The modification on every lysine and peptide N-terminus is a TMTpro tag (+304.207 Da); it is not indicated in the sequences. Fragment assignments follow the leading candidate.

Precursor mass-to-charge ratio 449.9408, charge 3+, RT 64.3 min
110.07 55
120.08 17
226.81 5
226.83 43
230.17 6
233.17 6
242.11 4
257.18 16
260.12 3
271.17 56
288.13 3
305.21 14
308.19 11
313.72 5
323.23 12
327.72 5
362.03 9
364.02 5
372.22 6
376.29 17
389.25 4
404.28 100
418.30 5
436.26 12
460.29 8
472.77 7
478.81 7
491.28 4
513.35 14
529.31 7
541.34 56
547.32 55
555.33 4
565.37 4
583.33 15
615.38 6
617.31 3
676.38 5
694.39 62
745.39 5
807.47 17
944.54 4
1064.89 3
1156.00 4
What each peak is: 110.07 -> immonium H, 120.08 -> immonium F, 242.11 -> internal SAT-H2O, 260.12 -> internal SAT, 271.17 -> b2^2, 305.21 -> cleaved tag, 327.72 -> b3^2, 372.22 -> y3-NH3, 376.29 -> a1, 389.25 -> y3, 404.28 -> b1, 460.29 -> y4, 472.77 -> y8^2, 513.35 -> a2, 529.31 -> y5-H2O, 541.34 -> b2, 547.32 -> y5, 676.38 -> y6-H2O, 694.39 -> y6, 807.47 -> y7, 944.54 -> y8
Candidate: VHLFSATLR
Match confidence: confident
Mods: only the fixed ones
Mass error: +0.8 ppm
Share of listed intensity explained: 73%
Neutral mass: 1346.801 Da

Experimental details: Peptides were produced with trypsin as the protease. Acquisition instrument: Orbitrap Fusion Lumos.